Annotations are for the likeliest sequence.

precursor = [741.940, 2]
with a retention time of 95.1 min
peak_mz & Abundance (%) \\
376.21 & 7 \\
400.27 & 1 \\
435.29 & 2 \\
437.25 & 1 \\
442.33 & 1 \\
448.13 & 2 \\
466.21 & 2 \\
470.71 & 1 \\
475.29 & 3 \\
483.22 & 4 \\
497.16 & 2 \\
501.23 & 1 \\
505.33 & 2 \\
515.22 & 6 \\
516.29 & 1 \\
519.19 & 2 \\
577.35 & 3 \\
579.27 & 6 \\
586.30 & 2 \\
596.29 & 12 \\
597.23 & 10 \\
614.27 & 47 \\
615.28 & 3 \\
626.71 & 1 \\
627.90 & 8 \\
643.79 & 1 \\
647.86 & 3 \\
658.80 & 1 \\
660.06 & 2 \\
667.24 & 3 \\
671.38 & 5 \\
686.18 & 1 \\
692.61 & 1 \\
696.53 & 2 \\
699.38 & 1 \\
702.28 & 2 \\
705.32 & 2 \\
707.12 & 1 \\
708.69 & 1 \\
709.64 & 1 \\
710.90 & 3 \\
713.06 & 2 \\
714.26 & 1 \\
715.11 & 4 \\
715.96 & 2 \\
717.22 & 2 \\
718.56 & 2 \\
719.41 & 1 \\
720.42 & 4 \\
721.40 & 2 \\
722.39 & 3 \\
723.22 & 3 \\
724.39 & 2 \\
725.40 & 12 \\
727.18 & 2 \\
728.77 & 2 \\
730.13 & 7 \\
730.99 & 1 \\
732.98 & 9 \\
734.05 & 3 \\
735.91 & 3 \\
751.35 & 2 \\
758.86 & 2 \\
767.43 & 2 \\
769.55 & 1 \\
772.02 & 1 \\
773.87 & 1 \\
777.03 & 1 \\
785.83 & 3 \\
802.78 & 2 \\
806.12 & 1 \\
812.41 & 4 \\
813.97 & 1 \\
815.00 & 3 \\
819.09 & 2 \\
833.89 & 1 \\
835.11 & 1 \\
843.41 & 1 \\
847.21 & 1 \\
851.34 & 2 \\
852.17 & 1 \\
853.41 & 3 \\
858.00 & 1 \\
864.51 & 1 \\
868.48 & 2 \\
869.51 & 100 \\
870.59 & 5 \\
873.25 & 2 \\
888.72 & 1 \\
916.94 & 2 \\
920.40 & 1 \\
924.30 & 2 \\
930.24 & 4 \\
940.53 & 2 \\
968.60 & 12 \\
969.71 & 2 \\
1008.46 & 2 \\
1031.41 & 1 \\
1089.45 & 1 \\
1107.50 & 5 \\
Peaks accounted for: 376.21 y1 +K(+229.16), 475.29 y2 +V, 671.38 y4 +PV, 869.51 y6 +PT, 435.29 y6^2, 968.60 y7 +V, 577.35 y9^2 +GQ, 627.90 y10^2 +T, 515.22 b5, 614.27 b6 +V, 812.41 b8 +PT, 1008.46 b10 +PV, 1107.50 b11 +V, 497.16 b5-H2O, 596.29 b6-H2O, 732.98 precursor-H2O^2, 516.29 b5 iso1, 615.28 b6 iso1, 870.59 y6 iso1, 969.71 y7 iso1
Peptide: DLTGQVPTPVVK(+229.16) [very high]
PTMs: a TMT 6/10/11-plex tag on K12; Elemental formula: C64[13C]4H116N15[15N]O20; Explained intensity: 57%; Cleavages seen: 7 of 11; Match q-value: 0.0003; Observed mass: 1481.865 Da; Order not shown by the fragments: D1-L2, G4-Q5, P7-T8, P9-V10

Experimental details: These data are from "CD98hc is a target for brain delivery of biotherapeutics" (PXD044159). The sample analysed here came from Homo sapiens. The proteins were cleaved with trypsin. Fragmentation: CID; instrument: Orbitrap Fusion. Expect fragment mass errors of up to 0.5 m/z.